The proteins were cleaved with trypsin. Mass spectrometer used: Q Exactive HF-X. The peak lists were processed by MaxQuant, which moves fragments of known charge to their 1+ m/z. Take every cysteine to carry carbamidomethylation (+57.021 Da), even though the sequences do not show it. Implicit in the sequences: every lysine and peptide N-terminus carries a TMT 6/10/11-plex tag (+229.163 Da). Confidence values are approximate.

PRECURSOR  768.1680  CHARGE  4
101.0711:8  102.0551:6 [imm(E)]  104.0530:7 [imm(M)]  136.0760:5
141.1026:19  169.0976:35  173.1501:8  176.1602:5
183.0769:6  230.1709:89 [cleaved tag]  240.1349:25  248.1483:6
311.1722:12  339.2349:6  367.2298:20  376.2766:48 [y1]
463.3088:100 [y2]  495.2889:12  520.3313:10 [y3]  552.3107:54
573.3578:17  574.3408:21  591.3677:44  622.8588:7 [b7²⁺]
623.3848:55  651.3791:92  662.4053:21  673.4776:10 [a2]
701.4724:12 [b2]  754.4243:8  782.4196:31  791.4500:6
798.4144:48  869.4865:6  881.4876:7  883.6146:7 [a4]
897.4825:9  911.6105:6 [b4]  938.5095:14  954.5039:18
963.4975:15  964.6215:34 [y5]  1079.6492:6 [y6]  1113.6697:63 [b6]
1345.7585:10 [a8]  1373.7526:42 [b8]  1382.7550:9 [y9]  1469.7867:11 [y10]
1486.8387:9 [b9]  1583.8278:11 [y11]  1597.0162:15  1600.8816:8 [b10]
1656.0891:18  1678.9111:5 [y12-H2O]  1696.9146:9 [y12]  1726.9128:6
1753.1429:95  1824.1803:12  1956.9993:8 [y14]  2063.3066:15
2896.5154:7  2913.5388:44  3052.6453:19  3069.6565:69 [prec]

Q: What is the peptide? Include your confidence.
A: NKPLSDMELNSSSEDSKGSK (almost certain, 99%)